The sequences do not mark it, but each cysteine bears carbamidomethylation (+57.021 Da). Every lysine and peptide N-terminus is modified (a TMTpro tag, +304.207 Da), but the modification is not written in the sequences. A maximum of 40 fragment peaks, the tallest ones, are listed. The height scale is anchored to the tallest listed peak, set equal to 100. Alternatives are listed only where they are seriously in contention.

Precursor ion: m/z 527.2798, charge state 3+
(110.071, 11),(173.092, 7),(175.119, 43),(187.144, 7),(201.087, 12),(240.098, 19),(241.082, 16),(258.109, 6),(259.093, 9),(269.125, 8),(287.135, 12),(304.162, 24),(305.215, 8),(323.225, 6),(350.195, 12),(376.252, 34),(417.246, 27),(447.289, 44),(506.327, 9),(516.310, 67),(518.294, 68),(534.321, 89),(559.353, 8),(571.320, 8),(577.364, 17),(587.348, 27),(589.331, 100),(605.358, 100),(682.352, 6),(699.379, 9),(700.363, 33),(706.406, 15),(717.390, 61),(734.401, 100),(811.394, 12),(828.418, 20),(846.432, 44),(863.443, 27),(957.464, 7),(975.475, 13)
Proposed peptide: AASAEEQATIER, probability 0.99
PTMs: only the fixed ones; Mass error: +0.1 ppm; Intensity explained: 95%; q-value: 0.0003; Stretches of unproven order: none
Peak identities: 175.12 y1 | 304.16 y2 | 417.25 y3 | 518.29 y4 | 589.33 y5 | 717.39 y6 | 846.43 y7 | 975.48 y8 | 376.25 b1 | 447.29 b2 | 534.32 b3 | 605.36 b4 | 734.40 b5 | 863.44 b6 | 287.14 y2-NH3 | 571.32 y5-H2O | 699.38 y6-H2O | 700.36 y6-NH3 | 350.20 y6-H2O 2+ | 828.42 y7-H2O | 957.46 y8-H2O | 516.31 b3-H2O | 587.35 b4-H2O | 506.33 a3 | 577.36 a4 | 706.41 a5 | 173.09 internal-AT | 201.09 internal-AE | 240.10 internal-EQ-H2O | 241.08 internal-EE-H2O | 258.11 internal-EQ | 259.09 internal-EE | 305.22 whole tag

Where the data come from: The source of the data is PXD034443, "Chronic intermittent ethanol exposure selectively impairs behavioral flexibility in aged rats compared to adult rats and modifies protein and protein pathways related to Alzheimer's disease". Taxonomy: Rattus norvegicus. Conditions of this sample: material: hippocampus; time: young adult (8 weeks old at start); tmt mix: ethanol gavage and water gavage rats; fraction: 4. Proteolytic enzyme: trypsin. The mass spectrometer used for acquisition was Q Exactive HF.